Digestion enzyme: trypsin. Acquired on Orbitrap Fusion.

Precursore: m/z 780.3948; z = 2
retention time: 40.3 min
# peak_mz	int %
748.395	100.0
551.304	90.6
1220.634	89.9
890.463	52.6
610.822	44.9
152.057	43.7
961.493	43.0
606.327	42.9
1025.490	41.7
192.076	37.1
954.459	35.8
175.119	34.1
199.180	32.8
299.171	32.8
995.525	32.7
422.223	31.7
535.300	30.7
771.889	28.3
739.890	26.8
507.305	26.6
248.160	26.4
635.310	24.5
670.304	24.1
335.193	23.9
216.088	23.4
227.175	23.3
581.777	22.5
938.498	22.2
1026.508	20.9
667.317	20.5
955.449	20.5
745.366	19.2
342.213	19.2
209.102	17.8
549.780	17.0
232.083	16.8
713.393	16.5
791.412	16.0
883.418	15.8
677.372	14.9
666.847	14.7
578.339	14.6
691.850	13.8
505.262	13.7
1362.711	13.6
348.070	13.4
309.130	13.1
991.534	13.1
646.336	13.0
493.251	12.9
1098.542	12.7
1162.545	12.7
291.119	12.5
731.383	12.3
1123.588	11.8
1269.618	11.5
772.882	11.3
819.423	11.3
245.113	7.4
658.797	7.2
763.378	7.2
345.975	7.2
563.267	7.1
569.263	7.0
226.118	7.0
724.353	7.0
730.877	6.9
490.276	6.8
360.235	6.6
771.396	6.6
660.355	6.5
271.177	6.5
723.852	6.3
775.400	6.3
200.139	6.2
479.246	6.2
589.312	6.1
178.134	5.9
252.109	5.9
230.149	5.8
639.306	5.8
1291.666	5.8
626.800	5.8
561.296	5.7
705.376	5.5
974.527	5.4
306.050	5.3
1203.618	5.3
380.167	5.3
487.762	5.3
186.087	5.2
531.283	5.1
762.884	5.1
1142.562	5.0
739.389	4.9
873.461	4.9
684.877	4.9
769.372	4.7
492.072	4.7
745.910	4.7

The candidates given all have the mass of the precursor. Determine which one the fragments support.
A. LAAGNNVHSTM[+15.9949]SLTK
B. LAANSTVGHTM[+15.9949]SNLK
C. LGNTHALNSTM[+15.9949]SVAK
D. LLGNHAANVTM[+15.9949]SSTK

D. The counts of b and y ions that match are 2 for A, 1 for B, 2 for C and 19 for D.

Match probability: 99%
Annotation: a_2 199.180, b_2 227.175, y_2-H2O 230.149, y_2 248.160, internal GNH 309.130, y_3 335.193, internal GNHA 380.167, y_4 422.223, b_10-NH3²⁺ 487.762, y_5-CH4SO 505.262, a_5 507.305, b_5 535.300, y_11-CH4SO²⁺ 549.780, y_5 569.263, a_6 578.339, y_11²⁺ 581.777, b_6-NH3 589.312, b_6 606.327, y_13-CH4SO²⁺ 635.310, y_13-NH3²⁺ 658.797, b_7-NH3 660.355, y_13²⁺ 667.317, y_6 670.304, b_7 677.372, y_14-CH4SO²⁺ 691.850, y_7-CH4SO 705.376, y_14²⁺ 723.852, y_14²⁺ iso1 724.353, precursor-CH4SO²⁺ 748.395, y_7 769.372, precursor-H2O²⁺ 771.396, precursor-NH3²⁺ 771.889, b_8 791.412, y_8-CH4SO 819.423, b_9-NH3 873.461, y_8 883.418, y_9 954.459, y_10-CH4SO 961.493, b_10 991.534, y_10 1025.490, y_11 1162.545, y_13-CH4SO 1269.618